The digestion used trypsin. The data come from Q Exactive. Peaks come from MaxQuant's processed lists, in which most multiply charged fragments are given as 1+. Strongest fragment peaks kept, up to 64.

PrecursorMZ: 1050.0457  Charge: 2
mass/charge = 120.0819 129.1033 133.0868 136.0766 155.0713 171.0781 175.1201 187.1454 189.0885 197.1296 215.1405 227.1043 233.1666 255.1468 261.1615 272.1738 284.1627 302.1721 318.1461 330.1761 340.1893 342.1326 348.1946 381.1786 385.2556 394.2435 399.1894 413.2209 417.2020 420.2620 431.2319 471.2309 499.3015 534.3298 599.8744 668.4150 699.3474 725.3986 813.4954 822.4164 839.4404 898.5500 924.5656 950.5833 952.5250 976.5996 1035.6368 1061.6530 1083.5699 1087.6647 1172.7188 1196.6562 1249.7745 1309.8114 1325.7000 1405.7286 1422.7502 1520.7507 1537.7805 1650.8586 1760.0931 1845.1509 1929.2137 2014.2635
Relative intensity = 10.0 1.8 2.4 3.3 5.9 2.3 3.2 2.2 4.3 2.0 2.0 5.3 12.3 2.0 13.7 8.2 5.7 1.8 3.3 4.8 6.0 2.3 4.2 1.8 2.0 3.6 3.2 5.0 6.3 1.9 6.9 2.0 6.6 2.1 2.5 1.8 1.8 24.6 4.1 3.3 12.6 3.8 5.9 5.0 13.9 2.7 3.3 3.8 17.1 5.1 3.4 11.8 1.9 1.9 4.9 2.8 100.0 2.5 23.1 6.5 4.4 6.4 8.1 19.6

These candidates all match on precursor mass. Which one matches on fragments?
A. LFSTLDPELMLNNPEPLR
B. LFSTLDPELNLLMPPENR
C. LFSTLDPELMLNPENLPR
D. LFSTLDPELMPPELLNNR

C, namely LFSTLDPELMLNPENLPR.

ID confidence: 0.99
Peaks accounted for: 120.0819 [imm F] | 171.0781 [int. ST-18] | 175.1201 [y1] | 187.1454 [int. TL-28] | 189.0885 [int. ST] | 197.1296 [int. TL-18] | 215.1405 [int. TL] | 227.1043 [int. PE] | 233.1666 [a2] | 255.1468 [y2-17] | 261.1615 [b2] | 272.1738 [y2] | 284.1627 [int. STL-18] | 302.1721 [int. STL] | 340.1893 [int. PEL] | 342.1326 [int. DPE] | 348.1946 [b3] | 385.2556 [y3] | 417.2020 [int. STLD] | 431.2319 [b4-18] | 471.2309 [int. PELM] | 499.3015 [y4] | 725.3986 [y6] | 822.4164 [y7-17] | 839.4404 [y7] | 952.5250 [y8] | 1083.5699 [y9] | 1196.6562 [y10] | 1325.7000 [y11] | 1405.7286 [y12-17] | 1422.7502 [y12] | 1520.7507 [y13-17] | 1537.7805 [y13] | 1650.8586 [y14]